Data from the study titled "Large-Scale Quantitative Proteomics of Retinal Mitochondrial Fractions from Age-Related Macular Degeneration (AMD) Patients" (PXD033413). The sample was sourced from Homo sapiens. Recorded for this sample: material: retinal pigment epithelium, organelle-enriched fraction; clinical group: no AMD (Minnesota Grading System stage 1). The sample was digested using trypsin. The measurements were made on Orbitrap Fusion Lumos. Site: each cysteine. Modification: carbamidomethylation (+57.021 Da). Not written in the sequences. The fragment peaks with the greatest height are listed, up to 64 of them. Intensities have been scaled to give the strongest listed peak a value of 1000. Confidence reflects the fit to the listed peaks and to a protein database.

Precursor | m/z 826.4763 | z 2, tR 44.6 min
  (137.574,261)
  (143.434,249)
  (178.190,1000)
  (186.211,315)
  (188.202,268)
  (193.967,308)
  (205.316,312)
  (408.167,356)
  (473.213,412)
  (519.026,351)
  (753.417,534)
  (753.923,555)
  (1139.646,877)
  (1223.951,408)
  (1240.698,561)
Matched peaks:
| m/z | ion |
|---|---|
| 473.213 | b_4 |
| 753.417 | b_13^2 |
| 753.923 | b_13^2 isotope |
| 1139.646 | b_10 |
| 1240.698 | b_11 |
Candidate: RNSDLLLLVDTHKK, probability 90%
Mods: none; Intensity explained: 43%; Protein: Protein GOLM2 (GOLM2, Q6P4E1); Location: 66-79; Protein's organism: Homo sapiens; Precursor neutral mass: 1650.938 Da; Order taken from the database: R1-D4, L5-D10, H12-K13